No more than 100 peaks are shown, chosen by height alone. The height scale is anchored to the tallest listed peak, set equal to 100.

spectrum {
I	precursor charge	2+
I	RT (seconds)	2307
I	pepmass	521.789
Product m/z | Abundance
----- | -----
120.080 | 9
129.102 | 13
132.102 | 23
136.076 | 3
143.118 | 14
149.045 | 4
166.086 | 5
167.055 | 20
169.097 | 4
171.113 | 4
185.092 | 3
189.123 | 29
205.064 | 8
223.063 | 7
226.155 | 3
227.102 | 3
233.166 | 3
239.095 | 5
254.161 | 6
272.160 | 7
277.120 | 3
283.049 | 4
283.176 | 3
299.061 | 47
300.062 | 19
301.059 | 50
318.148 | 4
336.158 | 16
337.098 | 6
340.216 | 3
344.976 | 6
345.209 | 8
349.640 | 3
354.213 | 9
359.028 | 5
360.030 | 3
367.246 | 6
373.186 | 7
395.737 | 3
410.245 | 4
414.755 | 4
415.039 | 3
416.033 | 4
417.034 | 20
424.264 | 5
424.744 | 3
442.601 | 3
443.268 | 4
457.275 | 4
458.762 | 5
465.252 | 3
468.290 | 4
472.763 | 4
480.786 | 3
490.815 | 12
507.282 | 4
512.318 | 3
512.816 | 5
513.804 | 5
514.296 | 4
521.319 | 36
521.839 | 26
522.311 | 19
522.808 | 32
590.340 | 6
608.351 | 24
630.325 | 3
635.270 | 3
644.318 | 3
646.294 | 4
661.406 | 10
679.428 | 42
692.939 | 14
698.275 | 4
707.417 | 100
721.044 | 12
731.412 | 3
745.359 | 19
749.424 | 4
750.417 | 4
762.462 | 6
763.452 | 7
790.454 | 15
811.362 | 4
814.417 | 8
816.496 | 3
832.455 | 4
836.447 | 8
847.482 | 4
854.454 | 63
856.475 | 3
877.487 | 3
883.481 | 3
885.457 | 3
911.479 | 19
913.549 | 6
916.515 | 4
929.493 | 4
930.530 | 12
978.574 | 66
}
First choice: RPLGPSVM(ox)GL
Probability: 0.99
Modified residues: oxidation on M8
Calculated mass: 1041.5641 Da
Share of listed intensity explained: 37%
Backbone bonds with an ion: 7 of 9
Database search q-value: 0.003
Precursor neutral mass: 1041.563 Da
Peaks accounted for: 132.10 is y1 +L | 189.12 is y2 +G | 336.16 is y3 +M(ox) | 254.16 is b2 +RP | 367.25 is b3 +L | 424.26 is b4 +G | 608.35 is b6 +PS | 707.42 is b7 +V | 354.21 is b7++ | 854.45 is b8 +M(ox) | 911.48 is b9 +G | 171.11 is y2-H2O | 272.16 is y3-CH4SO | 318.15 is y3-H2O | 590.34 is b6-H2O | 345.21 is b7-H2O++ | 790.45 is b8-CH4SO | 836.45 is b8-H2O | 847.48 is b9-CH4SO | 679.43 is a7 | 883.48 is a9

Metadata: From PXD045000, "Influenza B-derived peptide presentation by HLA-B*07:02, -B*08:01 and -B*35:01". This one is from Homo sapiens. Protease digestion: not performed. Note that the instrument was Q Exactive.